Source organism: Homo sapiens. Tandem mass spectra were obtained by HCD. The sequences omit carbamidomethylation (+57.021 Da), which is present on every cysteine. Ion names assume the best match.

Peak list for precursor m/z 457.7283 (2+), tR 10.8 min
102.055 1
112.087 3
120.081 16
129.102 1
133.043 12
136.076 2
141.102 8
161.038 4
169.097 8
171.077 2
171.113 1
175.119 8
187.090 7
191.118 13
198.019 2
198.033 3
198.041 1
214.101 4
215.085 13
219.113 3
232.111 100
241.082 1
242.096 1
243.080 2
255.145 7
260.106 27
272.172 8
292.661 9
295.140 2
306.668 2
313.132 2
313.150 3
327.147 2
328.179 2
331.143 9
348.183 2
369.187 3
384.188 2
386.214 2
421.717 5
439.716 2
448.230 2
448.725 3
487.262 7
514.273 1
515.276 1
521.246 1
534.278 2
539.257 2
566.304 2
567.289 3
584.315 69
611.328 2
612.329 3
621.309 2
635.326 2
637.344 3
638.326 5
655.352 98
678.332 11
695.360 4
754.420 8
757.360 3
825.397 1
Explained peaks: 112.09 -> imm R-NH3; 133.04 -> a1; 141.10 -> internal AP-CO; 169.10 -> internal AP; 171.11 -> internal VA; 175.12 -> y1; 232.11 -> a2; 242.10 -> b2-H2O; 255.15 -> y2-NH3; 260.11 -> b2; 272.17 -> y2; 292.66 -> y5++; 295.14 -> internal PTN-H2O; 313.13 -> b3-H2O; 313.15 -> internal PTN; 328.18 -> y6++; 331.14 -> b3; 369.19 -> y3-NH3; 384.19 -> internal APTN; 386.21 -> y3; 448.73 -> prec-H2O++; 487.26 -> y4; 566.30 -> y5-H2O; 567.29 -> y5-NH3; 584.32 -> y5; 637.34 -> y6-H2O; 638.33 -> y6-NH3; 655.35 -> y6; 754.42 -> y7
Peptide call: CVAPTNPR
How sure: confident
Modified residues: only the fixed ones
Chemical formula: C37H63N13O12S
Share of listed intensity explained: 77%
Source protein: DNA replication licensing factor MCM6 (MCM6, Q14566)
Taxon: Homo sapiens
Precursor neutral mass: 913.442 Da